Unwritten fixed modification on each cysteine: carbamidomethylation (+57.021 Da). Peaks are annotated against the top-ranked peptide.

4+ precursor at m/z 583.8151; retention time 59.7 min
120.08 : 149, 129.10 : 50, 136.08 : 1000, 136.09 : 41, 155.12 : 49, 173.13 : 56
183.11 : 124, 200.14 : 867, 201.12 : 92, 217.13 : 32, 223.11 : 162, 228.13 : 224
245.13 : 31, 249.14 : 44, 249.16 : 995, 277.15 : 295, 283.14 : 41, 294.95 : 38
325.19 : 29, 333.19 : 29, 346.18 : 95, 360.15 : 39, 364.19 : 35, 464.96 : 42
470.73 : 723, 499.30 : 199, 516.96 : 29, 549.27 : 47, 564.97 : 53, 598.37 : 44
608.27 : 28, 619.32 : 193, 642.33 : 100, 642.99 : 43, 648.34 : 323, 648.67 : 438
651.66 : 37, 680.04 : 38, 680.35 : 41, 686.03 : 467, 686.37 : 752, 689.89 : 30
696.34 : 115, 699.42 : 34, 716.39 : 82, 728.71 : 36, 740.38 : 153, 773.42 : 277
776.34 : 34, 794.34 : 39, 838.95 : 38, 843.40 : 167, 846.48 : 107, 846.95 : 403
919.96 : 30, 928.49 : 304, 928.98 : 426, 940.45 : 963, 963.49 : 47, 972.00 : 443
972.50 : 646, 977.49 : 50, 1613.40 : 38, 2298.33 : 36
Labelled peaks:
499.30: y4+
598.37: y5+ +V
846.48: y7+ +FT
716.39: y11++
773.42: y12++ +N
846.95: y13++ +F
564.97: y13+++
928.49: y14++ +Y
619.32: y14+++
972.00: y15++ +S
648.34: y15+++
686.03: y16+++ +L
740.38: y17+++ +Y
277.15: b2+ +LY
686.37: b10++
919.96: y14-NH3++
963.49: y15-NH3++
249.16: a2+
173.13: int. LS-CO
183.11: int. LS-H2O
200.14: int. NL-CO
201.12: int. LS
228.13: int. NL
325.19: int. NLP
346.18: int. YLS-H2O
364.19: int. YLS
120.08: immonium F
136.08: immonium Y
648.67: y15+++ isotope
928.98: y14++ isotope
972.50: y15++ isotope
Leading candidate: LYLSYFNWRKDFTVNLPR
How sure: 99%
Competing matches: nothing close
Calculated monoisotopic mass: 2331.2164 Da
Explained intensity: 74%
Taxon: Homo sapiens
Stretches of unproven order: W8-K10, F12-T13, N15-R18

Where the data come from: The sample derives from Homo sapiens. Peptides were generated by digestion with trypsin. Fragmented by HCD.